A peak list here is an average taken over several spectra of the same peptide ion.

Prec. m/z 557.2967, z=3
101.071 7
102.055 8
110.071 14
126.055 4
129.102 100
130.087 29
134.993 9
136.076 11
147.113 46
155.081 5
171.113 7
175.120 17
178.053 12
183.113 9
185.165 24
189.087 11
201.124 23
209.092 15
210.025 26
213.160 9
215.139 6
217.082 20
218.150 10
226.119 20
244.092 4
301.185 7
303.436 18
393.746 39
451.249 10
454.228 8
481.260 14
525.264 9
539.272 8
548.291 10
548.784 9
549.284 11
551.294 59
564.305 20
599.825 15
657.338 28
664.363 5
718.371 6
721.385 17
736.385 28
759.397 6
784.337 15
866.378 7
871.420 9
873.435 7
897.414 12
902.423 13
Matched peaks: a1 102.055 | y1-H2O 129.102 | y1-NH3 130.087 | y1 147.113 | VL-CO internal 185.165 | a2 201.124 | VL internal 213.160 | y2 218.150 | y7²⁺ 393.746 | b4-H2O 454.228 | y13³⁺ 481.260 | b5-H2O 525.264 | p-H2O³⁺ 551.294 | y10²⁺ 564.305 | y11²⁺ 599.825 | y12²⁺ 657.338 | y13²⁺ 721.385
ID: EVKDAPEDERVLAAK - high, 99%
Formula: C71H120N20O26
Calculated mass: 1668.8683 Da
Taxon: Escherichia coli

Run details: Organism of origin: Escherichia coli. Tandem mass spectra were obtained by HCD.